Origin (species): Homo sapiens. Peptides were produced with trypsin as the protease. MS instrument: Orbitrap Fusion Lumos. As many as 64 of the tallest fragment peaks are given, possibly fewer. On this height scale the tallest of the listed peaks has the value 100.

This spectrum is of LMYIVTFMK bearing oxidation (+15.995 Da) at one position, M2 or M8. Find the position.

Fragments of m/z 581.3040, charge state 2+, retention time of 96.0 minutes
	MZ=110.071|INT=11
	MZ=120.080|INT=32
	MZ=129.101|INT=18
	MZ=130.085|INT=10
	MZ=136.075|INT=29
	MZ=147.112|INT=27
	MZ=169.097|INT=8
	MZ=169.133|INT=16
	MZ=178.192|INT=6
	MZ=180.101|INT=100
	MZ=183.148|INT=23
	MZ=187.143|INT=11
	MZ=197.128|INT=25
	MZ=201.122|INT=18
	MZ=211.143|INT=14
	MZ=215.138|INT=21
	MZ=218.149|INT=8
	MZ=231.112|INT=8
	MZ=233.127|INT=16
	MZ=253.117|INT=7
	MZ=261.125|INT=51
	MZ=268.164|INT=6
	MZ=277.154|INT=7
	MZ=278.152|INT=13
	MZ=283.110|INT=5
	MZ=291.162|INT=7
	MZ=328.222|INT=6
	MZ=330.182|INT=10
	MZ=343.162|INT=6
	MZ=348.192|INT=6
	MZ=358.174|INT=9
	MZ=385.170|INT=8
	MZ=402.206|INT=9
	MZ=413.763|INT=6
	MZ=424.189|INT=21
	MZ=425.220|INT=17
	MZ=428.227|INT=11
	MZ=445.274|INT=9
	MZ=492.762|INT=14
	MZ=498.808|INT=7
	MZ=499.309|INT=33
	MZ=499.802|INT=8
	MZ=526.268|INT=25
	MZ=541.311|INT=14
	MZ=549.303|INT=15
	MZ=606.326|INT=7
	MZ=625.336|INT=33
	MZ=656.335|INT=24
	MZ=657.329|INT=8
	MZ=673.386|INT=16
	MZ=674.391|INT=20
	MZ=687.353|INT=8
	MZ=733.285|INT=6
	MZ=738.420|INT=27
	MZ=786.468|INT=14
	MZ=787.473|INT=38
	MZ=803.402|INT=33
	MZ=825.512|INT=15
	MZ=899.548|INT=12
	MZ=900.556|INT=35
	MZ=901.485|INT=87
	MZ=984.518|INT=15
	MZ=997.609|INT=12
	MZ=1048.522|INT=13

What is seen for b2 at 261.125, y5 at 625.336 and y7 at 901.485 fits M2 and does not fit M8. The site is M2, that is, LM[Oxidation]YIVTFMK.

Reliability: near certain, 99%
Annotated peaks:
m/z 147.112: y1
m/z 278.152: y2
m/z 425.220: y3
m/z 526.268: y4
m/z 625.336: y5
m/z 738.420: y6
m/z 901.485: y7
m/z 1048.522: y8
m/z 261.125: b2
m/z 424.189: b3
m/z 129.101: y1-H2O
m/z 130.085: y1-NH3
m/z 984.518: y8-CH4SO
m/z 197.128: b2-CH4SO
m/z 673.386: b6-CH4SO
m/z 233.127: a2
m/z 549.303: precursor-CH4SO^2
m/z 330.182: int(VTF-H2O)
m/z 348.192: int(VTF)
m/z 120.080: imm(F)
m/z 136.075: imm(Y)